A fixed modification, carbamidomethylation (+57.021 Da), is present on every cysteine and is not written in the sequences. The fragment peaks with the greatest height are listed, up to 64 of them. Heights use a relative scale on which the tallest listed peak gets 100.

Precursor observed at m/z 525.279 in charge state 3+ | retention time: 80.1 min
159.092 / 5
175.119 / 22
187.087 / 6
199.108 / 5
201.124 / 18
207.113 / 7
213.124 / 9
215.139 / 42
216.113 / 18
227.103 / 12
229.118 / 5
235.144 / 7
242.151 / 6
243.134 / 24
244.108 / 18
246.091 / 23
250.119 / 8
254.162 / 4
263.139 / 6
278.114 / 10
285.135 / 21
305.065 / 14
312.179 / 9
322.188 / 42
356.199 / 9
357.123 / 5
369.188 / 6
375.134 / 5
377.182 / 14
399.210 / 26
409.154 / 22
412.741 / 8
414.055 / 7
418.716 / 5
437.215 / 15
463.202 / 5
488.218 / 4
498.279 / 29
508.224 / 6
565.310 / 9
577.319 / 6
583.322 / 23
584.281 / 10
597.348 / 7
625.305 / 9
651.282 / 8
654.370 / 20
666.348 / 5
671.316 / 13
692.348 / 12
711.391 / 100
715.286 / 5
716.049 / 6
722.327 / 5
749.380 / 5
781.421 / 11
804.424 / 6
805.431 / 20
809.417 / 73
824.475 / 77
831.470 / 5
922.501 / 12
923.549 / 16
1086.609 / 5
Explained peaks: y1 at 175.12; y2 at 312.18; y3 at 399.21; y4 at 498.28; y5 at 597.35; y6 at 654.37; y7 at 711.39; y7 2+ at 356.20; y8 at 824.48; y8 2+ at 412.74; y9 at 923.55; y10 at 1086.61; y12 2+ at 666.35; b2 at 243.13; b4 at 488.22; b5 at 651.28; a2 at 215.14; int. YV-CO at 235.14; int. MN at 246.09; int. NY-CO at 250.12; int. YV at 263.14; int. NY at 278.11; int. EMN-H2O at 357.12; int. EMN at 375.13; int. NYV at 377.18; int. MNY at 409.15; int. MNYV at 508.22
Proposed sequence: LEMNYVLGGVVSHR
Conf.: 0.99
Modifications: none; Molecular formula: C69H112N20O20S; Monoisotopic mass: 1572.8082 Da; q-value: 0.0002; Species: Mus musculus; Measured neutral mass: 1572.815 Da

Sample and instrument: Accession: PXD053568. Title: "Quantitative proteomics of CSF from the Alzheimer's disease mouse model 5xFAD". Sample source (organism): Mus musculus. Conditions of this sample: material: cerebrospinal fluid. The proteins underwent trypsin digestion. The fragmentation method was HCD, and the measurements were made on Q Exactive HF.